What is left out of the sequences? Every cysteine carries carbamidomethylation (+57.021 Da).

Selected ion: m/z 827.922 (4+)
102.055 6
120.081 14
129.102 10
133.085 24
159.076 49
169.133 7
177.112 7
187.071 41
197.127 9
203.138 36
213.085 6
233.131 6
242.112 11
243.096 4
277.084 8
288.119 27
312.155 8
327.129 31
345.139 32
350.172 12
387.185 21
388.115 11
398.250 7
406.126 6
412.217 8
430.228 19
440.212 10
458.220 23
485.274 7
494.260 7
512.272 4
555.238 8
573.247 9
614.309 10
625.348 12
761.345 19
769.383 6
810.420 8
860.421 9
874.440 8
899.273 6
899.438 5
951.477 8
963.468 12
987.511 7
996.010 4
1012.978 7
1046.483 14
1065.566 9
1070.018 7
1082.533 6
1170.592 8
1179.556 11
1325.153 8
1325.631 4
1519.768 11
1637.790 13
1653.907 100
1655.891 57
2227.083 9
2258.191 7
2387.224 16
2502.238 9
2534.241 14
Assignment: DATGIDPVSLIAFDKVVM[Oxidation]TADAVKQVEEM[Oxidation]LA
Reliability: fairly confident
Modifications: oxidation on M18 and oxidation on M29
Molecular formula: C144H238N34O50S2
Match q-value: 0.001
From protein: Large ribosomal subunit protein uL4 (rplD, P60725)
Precursor neutral mass: 3307.659 Da
Identified fragments: 203.138 = y2; 350.172 = y3; 963.468 = y8; 2227.083 = y20; 1170.592 = y21²⁺; 187.071 = b2; 288.119 = b3; 345.139 = b4; 458.220 = b5; 573.247 = b6; 874.440 = y16-H2O²⁺; 1070.018 = y19-NH3²⁺; 327.129 = b4-H2O; 440.212 = b5-H2O; 555.238 = b6-H2O; 951.477 = b10-H2O; 159.076 = a2; 430.228 = a5; 312.155 = int. DPV; 387.185 = int. TGID; 388.115 = int. EEM[Oxidation]-H2O; 406.126 = int. EEM[Oxidation]; 102.055 = immonium E; 120.081 = immonium F

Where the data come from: Organism(s): Escherichia coli. The sample: strain: chi1488 (minicell-producing); material: minicells (cell poles); extract: anti-GFP pull-down of MS2-GFP-bound RNA, on-bead tryptic digest. The digestion used trypsin. The experiment used Q Exactive Plus as its mass spectrometer. Fragment peaks have been charge-reduced to 1+ wherever their charge could be determined.